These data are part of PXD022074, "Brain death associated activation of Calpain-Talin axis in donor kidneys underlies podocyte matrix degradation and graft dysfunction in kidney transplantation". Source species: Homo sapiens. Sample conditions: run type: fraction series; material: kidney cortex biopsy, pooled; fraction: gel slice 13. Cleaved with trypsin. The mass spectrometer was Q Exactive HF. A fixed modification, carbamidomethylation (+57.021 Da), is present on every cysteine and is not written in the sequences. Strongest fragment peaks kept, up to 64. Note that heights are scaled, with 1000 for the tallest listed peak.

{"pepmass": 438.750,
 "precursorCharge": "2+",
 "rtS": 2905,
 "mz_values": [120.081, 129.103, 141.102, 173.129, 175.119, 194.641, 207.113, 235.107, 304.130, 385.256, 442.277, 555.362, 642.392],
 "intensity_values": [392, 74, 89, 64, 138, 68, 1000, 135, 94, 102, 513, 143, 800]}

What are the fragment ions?
120.081 -> imm(F), 175.119 -> y1, 207.113 -> a2, 235.107 -> b2, 304.130 -> b3-H2O, 385.256 -> y3, 442.277 -> y4, 555.362 -> y5, 642.392 -> y6

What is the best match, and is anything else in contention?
{"SFSLGPLR": "confident, 99%"}

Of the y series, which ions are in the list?
y1, y3, y4, y5 and y6.

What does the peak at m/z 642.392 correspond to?
m/z 642.392: y6, the last 6 residues (SLGPLR), charge 1+.

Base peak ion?
Ion: a2. m/z: 207.113. Corresponds to the first 2 residues (SF), charge 1+, minus CO.